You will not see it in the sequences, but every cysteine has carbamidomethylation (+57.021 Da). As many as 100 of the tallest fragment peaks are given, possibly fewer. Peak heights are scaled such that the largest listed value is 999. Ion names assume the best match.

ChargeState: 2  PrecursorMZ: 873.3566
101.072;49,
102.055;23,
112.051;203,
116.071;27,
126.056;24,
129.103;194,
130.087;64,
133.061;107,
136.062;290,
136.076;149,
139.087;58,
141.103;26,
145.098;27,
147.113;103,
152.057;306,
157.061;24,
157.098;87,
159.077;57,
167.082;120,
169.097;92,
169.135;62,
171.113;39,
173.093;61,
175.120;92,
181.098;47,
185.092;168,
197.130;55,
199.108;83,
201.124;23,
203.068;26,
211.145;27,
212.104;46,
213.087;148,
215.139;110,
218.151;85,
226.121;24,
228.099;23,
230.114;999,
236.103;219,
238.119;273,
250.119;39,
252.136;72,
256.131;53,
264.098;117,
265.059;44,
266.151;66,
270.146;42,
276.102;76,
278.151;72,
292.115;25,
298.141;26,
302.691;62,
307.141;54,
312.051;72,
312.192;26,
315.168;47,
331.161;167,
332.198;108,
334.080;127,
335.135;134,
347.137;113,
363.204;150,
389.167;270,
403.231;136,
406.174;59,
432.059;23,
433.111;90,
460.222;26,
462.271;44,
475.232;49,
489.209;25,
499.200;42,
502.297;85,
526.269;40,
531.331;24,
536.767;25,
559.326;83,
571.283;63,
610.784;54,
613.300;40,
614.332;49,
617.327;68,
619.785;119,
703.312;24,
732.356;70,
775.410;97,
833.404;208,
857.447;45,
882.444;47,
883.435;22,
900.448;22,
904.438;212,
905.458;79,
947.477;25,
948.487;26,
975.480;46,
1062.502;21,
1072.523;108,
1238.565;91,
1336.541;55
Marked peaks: {"102.06": "a1", "129.10": "y1-H2O", "130.09": "y1-NH3", "147.11": "y1", "201.12": "y2-NH3", "215.14": "a2", "218.15": "y2", "312.19": "a3", "315.17": "y3-NH3", "332.20": "y3", "403.23": "y4", "502.30": "y5", "536.77": "y11++", "571.28": "y12-H3PO4++", "617.33": "y6", "703.31": "y14-H3PO4++", "732.36": "y7", "833.40": "y8", "904.44": "y9", "975.48": "y10", "1072.52": "y11"}
Peptide: ELPS[Phospho]S[Phospho]PAATDDVANAK 99%
Mods: phosphorylation on S4 and phosphorylation on S5
Calculated mass: 1744.6958 Da
Precursor mass error: +1.6 ppm
Observed mass: 1744.699 Da

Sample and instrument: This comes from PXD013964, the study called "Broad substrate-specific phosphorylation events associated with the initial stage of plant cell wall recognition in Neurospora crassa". Taxonomy: Neurospora crassa. The sample: strain: FGSC 2489; genotype: wild type; medium: Vogel's salts, pre-grown on 2% sucrose; treatment: glucomannodextrins; dose: 2 mM; time: 2 minute; extract: IMAC phosphopeptide enrichment. Protein cleavage by trypsin. Acquired on Q Exactive.